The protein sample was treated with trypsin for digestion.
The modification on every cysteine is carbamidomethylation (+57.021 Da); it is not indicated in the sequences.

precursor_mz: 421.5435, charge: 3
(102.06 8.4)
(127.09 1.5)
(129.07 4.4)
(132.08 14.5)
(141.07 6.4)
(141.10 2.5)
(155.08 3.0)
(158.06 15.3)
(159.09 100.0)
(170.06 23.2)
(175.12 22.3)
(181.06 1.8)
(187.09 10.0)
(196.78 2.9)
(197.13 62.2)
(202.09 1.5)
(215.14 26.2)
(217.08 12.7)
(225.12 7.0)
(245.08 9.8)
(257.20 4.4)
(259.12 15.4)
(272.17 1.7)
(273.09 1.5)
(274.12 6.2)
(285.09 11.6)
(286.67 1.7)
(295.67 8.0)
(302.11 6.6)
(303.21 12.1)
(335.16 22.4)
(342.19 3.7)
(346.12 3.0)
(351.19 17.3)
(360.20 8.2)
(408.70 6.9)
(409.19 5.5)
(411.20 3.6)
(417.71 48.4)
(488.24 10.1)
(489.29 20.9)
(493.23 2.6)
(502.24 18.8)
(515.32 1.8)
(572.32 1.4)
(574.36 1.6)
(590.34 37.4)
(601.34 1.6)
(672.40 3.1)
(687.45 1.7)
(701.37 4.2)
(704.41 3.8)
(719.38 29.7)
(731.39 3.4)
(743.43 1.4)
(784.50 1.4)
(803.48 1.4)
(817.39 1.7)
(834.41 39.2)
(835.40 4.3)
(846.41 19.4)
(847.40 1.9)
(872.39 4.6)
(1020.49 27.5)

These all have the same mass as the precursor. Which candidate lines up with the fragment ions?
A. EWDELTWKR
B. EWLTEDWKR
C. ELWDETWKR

Selected: C, ELWDETWKR. For the b and y ions, the match counts are 5 for A, 5 for B and 10 for C.

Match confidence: almost certain
Identified fragments:
a1 102.06
imm(W) 159.09
y1 175.12
a2 215.14
internal DE-CO 217.08
b2-H2O 225.12
internal DE 245.08
internal WD-CO 274.12
y4-H2O 2+ 286.67
y4 2+ 295.67
internal WD 302.11
y2 303.21
internal DET 346.12
y5-H2O 2+ 351.19
y5 2+ 360.20
y6-H2O 2+ 408.70
y6-NH3 2+ 409.19
b3-H2O 411.20
y6 2+ 417.71
y3 489.29
y7-NH3 2+ 502.24
y4-H2O 572.32
y4 590.34
y5-H2O 701.37
y5 719.38
y6-NH3 817.39
y6 834.41
y7 1020.49